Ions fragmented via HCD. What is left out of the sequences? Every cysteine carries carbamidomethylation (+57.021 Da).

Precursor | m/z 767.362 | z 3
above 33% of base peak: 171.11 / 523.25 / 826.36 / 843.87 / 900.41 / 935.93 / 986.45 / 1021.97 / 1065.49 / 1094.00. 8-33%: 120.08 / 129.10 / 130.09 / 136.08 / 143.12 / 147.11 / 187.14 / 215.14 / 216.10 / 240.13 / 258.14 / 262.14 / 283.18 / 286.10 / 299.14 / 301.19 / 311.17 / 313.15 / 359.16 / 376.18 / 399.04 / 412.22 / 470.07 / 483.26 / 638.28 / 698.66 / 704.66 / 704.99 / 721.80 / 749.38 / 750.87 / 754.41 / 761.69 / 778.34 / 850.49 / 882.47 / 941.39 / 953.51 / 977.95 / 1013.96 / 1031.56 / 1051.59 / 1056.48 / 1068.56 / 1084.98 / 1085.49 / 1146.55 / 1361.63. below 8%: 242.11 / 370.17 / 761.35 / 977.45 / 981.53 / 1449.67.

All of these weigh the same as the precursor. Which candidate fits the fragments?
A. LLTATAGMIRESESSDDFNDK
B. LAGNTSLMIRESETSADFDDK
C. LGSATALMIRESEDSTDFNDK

C (LGSATALMIRESEDSTDFNDK).

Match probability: 99%
Peaks accounted for: immonium F at 120.08, y1-H2O+ at 129.10, y1-NH3+ at 130.09, a2+ at 143.12, y1+ at 147.11, b2+ at 171.11, int. GSA at 216.10, b3-H2O+ at 240.13, b3+ at 258.14, y2+ at 262.14, b4-H2O+ at 311.17, y3-NH3+ at 359.16, y3+ at 376.18, b5-H2O+ at 412.22, b6-H2O+ at 483.26, y4+ at 523.25, y5+ at 638.28, y12++ at 721.80, p-NH3+++ at 761.69, y13++ at 778.34, y7+ at 826.36, y14++ at 843.87, y15++ at 900.41, y16++ at 935.93, y8+ at 941.39, y17-H2O++ at 977.45, y17-NH3++ at 977.95, y17++ at 986.45, y18++ at 1021.97, y19-H2O++ at 1056.48, y19++ at 1065.49, y20-H2O++ at 1084.98, y20-NH3++ at 1085.49, y20++ at 1094.00